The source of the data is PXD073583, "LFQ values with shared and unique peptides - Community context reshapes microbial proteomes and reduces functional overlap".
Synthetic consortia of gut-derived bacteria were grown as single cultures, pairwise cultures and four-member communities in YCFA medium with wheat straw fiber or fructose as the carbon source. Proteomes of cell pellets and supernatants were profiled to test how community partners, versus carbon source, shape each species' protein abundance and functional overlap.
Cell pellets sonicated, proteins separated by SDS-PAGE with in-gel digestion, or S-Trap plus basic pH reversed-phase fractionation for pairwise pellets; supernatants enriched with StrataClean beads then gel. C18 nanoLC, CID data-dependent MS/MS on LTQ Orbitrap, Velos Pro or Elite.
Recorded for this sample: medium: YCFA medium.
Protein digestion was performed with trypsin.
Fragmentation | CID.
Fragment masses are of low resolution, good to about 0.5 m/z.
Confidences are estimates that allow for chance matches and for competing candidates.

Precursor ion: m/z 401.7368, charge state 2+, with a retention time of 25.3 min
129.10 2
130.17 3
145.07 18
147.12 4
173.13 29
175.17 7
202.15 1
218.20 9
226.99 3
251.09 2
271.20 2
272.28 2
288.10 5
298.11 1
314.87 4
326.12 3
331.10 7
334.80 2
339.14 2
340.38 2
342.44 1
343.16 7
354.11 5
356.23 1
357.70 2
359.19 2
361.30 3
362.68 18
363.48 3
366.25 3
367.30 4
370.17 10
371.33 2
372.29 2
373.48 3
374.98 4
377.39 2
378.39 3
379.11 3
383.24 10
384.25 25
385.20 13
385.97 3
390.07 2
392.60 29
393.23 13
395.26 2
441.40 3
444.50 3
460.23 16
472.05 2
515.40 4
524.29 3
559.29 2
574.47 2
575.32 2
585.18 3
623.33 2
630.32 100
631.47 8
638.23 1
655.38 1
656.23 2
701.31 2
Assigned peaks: 147.12 y1, 218.20 y2, 515.40 y5, 630.32 y6, 173.13 b2, 288.10 b3, 359.19 b4, 130.17 y1-NH3, 145.07 a2, 392.60 p-H2O²⁺, 631.47 y6 13C
Top hit: TADALIAK, 99%
Modified residues: none | Formula: C35H63N9O12 | Theoretical neutral mass: 801.4596 Da | Mass error: -0.7 ppm | Share of listed intensity explained: 48% | Bond coverage: 5 of 7 | From protein: Flotillin (SAMN02745229_00320, A0A1M5QHN4) | Location: 275-282 | Organism: Butyrivibrio fibrisolvens | Stretches of unproven order: T1-A2